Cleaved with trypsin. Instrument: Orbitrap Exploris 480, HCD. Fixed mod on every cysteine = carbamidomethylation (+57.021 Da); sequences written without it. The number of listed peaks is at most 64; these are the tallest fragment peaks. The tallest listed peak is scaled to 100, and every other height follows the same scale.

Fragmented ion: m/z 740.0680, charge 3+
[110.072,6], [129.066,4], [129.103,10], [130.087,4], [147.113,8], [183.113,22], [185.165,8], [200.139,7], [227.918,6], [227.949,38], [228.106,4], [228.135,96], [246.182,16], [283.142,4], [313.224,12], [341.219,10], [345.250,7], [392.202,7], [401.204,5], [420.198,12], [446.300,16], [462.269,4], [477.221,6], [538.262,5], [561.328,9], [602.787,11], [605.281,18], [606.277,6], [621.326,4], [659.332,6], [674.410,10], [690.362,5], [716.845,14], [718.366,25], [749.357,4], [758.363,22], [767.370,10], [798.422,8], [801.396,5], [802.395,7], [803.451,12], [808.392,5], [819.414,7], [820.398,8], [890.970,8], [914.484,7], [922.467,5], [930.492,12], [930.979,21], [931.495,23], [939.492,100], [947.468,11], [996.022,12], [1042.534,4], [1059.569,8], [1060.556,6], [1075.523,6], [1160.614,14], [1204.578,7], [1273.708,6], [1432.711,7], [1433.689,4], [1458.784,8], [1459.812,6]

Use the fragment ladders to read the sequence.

Charge 3+ and m/z 740.0680 put the neutral mass of the precursor at 2217.182 Da.

y series, read from the C-terminus, beginning at water plus a proton (19.018):
y1 147.113: +128.095 = K
y2 246.182: +99.069 = V
y3 345.250: +99.068 = V
y4 446.300: +101.050 = T
y5 561.328: +115.028 = D
y6 674.410: +113.082 = L/I
y7 803.451: +129.041 = E
y9 1059.569: +256.118 = tentatively Q + Q
y10 1160.614: +101.045 = T
y11 1273.708: +113.094 = L/I
y13 1458.784: +185.076 = tentatively A + N, or G + Q, order unknown
Taking the last y ion from MH+ leaves 759.41 = an unassigned stretch

Start at 1.007 (a proton) and follow the b series from the N-terminus:
b? 129.066: +128.059 = tentatively Q, or A + G, order unknown
b? 228.135: +99.069 = V
b? 341.219: +113.084 = L/I

The complement of y 1458.784 lies 419.19 from b 341.219: an unassigned stretch

From these steps alone: [128.059]VL[419.19][185.076]LT[256.118]ELDTVVK. L = Leu or Ile.

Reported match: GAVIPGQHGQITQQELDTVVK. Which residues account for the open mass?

Gap 128.059 -> GA (128.059)
Gap 419.19 -> PGQH (419.192)
Gap 185.076 -> GQ (185.080)
Gap 256.118 -> QQ (256.117)
Its calculated mass is 2217.175 Da, and the precursor gives 2217.182.

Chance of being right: 99%
Peak annotations:
* 147.113 = y1+ +K
* 246.182 = y2+ +V
* 345.250 = y3+ +V
* 446.300 = y4+ +T
* 561.328 = y5+ +D
* 674.410 = y6+ +L
* 803.451 = y7+ +E
* 1059.569 = y9+ +QQ
* 1160.614 = y10+ +T
* 1273.708 = y11+ +I
* 1458.784 = y13+ +GQ
* 798.422 = y14++ +H
* 890.970 = y16++ +GQ
* 939.492 = y17++ +P
* 129.066 = b2+ +GA
* 228.135 = b3+ +V
* 341.219 = b4+ +I
* 129.103 = y1-H2O+
* 130.087 = y1-NH3+
* 914.484 = y8-NH3+
* 1042.534 = y9-NH3+
* 930.492 = y17-H2O++
* 930.979 = y17-NH3++
* 200.139 = a3+
* 313.224 = a4+
* 283.142 = PGQ internal
* 420.198 = PGQH internal
* 477.221 = PGQHG internal
* 605.281 = PGQHGQ internal
* 110.072 = immonium H